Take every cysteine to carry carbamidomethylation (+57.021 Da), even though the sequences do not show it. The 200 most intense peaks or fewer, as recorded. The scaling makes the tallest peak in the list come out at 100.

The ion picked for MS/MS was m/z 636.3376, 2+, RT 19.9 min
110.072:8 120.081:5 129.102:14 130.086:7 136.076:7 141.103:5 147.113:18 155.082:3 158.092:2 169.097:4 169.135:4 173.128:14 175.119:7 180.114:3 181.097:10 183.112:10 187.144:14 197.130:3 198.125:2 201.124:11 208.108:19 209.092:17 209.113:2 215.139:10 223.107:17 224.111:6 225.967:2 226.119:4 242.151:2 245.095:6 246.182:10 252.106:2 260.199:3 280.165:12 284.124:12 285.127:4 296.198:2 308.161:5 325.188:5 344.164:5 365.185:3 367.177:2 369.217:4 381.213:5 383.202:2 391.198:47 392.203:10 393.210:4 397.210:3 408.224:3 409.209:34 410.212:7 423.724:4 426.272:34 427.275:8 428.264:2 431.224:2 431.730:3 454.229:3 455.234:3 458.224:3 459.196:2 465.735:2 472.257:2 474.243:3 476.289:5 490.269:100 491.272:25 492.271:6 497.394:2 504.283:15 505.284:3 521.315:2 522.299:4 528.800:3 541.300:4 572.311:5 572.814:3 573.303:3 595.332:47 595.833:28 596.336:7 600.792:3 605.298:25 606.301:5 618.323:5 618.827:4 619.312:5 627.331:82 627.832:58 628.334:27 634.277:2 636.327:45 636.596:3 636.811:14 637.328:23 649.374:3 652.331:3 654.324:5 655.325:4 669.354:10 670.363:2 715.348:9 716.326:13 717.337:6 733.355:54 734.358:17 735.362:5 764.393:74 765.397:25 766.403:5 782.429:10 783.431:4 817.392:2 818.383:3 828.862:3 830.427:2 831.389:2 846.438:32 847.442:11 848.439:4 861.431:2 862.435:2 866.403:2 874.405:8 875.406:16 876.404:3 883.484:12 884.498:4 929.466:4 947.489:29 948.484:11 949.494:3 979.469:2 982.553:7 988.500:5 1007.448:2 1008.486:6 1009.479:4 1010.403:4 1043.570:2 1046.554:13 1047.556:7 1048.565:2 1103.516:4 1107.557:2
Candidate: QPVTLQDPM(ox)VK
Est. probability: 99%
Modifications: oxidation on M9
Theoretical neutral mass: 1270.6591 Da
Bond coverage: 9 of 10
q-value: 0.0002
Interpreted peaks: 147.113 [y(1)], 246.182 [y(2)], 490.269 [y(4)], 605.298 [y(5)], 733.355 [y(6)], 367.177 [y(6)(2+)], 846.438 [y(7)], 423.724 [y(7)(2+)], 947.489 [y(8)], 474.243 [y(8)(2+)], 1046.554 [y(9)], 572.311 [y(10)(2+)], 226.119 [b(2)], 325.188 [b(3)], 129.102 [y(1)-H2O], 130.086 [y(1)-NH3], 426.272 [y(4)-CH4SO], 472.257 [y(4)-H2O], 541.300 [y(5)-CH4SO], 669.354 [y(6)-CH4SO], 715.348 [y(6)-H2O], 716.326 [y(6)-NH3], 883.484 [y(8)-CH4SO], 929.466 [y(8)-H2O], 465.735 [y(8)-NH3(2+)], 982.553 [y(9)-CH4SO], 208.108 [b(2)-H2O], 209.092 [b(2)-NH3], 308.161 [b(3)-NH3], 408.224 [b(4)-H2O], 409.209 [b(4)-NH3], 522.299 [b(5)-NH3], 649.374 [b(6)-H2O], 764.393 [b(7)-H2O], 1008.486 [b(9)-H2O], 1107.557 [b(10)-H2O], 198.125 [a(2)], 627.331 [parent-H2O(2+)], 169.135 [int(PV-CO)], 173.128 [int(VT-CO)], 183.112 [int(VT-H2O)], 187.144 [int(TL-CO)], 197.130 [int(PV)], 201.124 [int(VT)], 215.139 [int(TL)], 242.151 [int(LQ)], 245.095 [int(PM(ox))], 344.164 [int(PM(ox)V)], 454.229 [int(LQDP)], 458.224 [int(TLQD)], 209.113 [b(2)-H2O isotope], 410.212 [b(4)-NH3 isotope], 427.275 [y(4)-CH4SO isotope], 491.272 [y(4) isotope], 492.271 [y(4) 2nd isotope], 572.814 [y(10)(2+) isotope], 606.301 [y(5) isotope], 627.832 [parent-H2O(2+) isotope], 628.334 [parent-H2O(2+) 2nd isotope], 670.363 [y(6)-CH4SO isotope], 734.358 [y(6) isotope], 735.362 [y(6) 2nd isotope], 765.397 [b(7)-H2O isotope], 766.403 [b(7)-H2O 2nd isotope], 847.442 [y(7) isotope], 848.439 [y(7) 2nd isotope], 948.484 [y(8) isotope], 949.494 [y(8) 2nd isotope], 1047.556 [y(9) isotope], 1048.565 [y(9) 2nd isotope]

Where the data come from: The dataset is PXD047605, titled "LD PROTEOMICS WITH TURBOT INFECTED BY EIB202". Organism(s): Scophthalmus maximus. Experimental condition: material: liver lipid droplets; time: 48 hours post-injection; treatment: PBS injection (control). The digesting enzyme was trypsin. For these measurements the instrument was Q Exactive HF and fragmentation was done by HCD.